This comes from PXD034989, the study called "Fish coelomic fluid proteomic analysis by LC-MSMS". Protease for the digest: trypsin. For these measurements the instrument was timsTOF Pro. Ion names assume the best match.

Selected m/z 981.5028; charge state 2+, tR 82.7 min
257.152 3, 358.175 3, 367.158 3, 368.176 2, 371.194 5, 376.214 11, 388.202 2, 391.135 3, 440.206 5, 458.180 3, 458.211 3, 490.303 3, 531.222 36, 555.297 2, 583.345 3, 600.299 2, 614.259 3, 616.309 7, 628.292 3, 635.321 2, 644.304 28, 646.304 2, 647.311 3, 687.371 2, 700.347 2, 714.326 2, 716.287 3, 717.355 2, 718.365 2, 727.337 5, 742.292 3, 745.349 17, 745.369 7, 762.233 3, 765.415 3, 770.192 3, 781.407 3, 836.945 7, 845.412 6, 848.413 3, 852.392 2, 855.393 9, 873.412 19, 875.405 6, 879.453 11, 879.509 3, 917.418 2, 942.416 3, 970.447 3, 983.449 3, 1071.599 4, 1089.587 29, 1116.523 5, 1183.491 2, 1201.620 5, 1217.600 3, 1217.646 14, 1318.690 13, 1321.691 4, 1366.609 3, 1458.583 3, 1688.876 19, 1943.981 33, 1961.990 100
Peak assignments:
| m/z | ion |
|---|---|
| 376.214 | y3 +TQK |
| 765.415 | y6 +EFL |
| 879.453 | y7 +N |
| 1089.587 | y9 +PL |
| 1217.646 | y10 +Q |
| 1318.690 | y11 +T |
| 1688.876 | y14 +QEI |
| 531.222 | b4 |
| 644.304 | b5 +I |
| 745.349 | b6 +T |
| 873.412 | b7 +Q |
| 727.337 | b6-H2O |
| 855.393 | b7-H2O |
| 616.309 | a5 |
| 717.355 | a6 |
| 845.412 | a7 |
| 1961.990 | p |
Sequence: C[+57.0215]LQEITQPLNEFLTQK - 0.99
Modified residues: carbamidomethylation on C1
Monoisotopic mass: 1960.9928 Da
Precursor mass error: -0.9 ppm
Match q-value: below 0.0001
Protein: Serotransferrin (LOC113115492, A0A6P6R004)
Protein positions: 630-645
Order not shown by the fragments: C1-L2, Q3-E4, P8-L9, E11-L13, T14-K16